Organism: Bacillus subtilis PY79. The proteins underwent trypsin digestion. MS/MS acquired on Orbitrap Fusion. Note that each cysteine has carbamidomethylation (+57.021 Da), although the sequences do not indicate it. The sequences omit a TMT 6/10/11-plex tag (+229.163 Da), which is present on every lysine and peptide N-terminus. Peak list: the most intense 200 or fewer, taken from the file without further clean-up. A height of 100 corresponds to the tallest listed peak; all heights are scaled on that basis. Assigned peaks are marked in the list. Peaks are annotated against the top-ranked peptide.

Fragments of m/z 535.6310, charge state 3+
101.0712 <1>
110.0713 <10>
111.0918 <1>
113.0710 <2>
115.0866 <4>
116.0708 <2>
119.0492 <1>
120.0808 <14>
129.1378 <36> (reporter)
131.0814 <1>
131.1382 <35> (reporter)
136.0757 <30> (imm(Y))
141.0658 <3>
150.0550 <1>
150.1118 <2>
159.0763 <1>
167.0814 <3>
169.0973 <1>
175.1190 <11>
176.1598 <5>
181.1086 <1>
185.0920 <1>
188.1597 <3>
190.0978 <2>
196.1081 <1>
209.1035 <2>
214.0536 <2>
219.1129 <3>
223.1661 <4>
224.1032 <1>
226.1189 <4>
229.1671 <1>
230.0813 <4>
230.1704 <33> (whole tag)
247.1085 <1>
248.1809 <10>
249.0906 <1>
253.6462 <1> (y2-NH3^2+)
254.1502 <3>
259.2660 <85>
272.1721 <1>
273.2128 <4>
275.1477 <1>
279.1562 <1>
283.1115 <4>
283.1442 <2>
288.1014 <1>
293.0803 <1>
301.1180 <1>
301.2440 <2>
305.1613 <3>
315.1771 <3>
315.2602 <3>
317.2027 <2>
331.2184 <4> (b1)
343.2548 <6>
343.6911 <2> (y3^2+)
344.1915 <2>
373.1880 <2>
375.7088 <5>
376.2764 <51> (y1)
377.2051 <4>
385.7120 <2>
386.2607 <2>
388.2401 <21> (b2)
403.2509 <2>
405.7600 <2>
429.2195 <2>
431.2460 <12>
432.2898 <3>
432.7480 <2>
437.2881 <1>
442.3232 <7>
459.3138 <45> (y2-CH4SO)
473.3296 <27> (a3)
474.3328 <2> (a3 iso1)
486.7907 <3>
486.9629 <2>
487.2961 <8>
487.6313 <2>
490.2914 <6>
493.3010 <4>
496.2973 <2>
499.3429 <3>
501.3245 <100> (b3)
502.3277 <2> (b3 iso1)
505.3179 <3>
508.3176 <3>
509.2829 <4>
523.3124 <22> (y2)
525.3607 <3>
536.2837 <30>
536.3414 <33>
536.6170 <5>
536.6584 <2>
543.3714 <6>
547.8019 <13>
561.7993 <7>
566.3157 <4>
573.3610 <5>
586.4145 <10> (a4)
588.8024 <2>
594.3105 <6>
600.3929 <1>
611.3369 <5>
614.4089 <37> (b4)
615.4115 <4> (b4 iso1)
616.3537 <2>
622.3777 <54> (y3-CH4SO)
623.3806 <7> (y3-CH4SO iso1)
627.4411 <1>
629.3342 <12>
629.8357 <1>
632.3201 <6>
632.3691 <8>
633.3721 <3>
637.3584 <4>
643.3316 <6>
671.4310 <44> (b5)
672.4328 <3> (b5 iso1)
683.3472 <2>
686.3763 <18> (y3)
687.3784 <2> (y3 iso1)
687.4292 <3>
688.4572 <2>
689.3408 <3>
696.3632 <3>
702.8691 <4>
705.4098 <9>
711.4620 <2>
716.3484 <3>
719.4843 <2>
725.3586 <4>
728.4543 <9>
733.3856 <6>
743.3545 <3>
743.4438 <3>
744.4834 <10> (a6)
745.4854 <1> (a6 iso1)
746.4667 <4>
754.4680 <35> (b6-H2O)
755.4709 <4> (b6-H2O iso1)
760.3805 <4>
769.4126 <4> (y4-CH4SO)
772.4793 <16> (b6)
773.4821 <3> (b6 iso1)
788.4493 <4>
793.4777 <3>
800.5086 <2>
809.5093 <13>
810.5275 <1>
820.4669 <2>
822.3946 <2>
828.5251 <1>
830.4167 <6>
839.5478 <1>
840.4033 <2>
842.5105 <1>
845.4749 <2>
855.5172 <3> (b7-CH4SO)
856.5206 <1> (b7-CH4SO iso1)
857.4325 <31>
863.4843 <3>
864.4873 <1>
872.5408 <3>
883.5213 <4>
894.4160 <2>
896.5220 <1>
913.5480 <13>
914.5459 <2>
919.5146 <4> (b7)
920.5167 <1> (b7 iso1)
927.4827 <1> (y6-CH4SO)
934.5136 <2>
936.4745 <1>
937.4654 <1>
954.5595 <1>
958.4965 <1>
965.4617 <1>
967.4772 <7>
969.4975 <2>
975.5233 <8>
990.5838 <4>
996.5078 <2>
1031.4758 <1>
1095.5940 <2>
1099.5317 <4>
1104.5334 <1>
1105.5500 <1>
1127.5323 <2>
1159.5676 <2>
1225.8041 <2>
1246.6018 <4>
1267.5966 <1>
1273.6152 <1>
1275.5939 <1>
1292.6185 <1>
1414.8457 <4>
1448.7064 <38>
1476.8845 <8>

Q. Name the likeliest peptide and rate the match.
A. TGLIGTM[Oxidation]YM[Oxidation]K (0.99)
Probably mixed in: M[Oxidation]LFITQAHAHLQEK [z=4] - b2 at 490.2914, y2 at 505.3179, b3 at 637.3584, y4 at 746.4667, y5 at 883.5213, y6 at 954.5595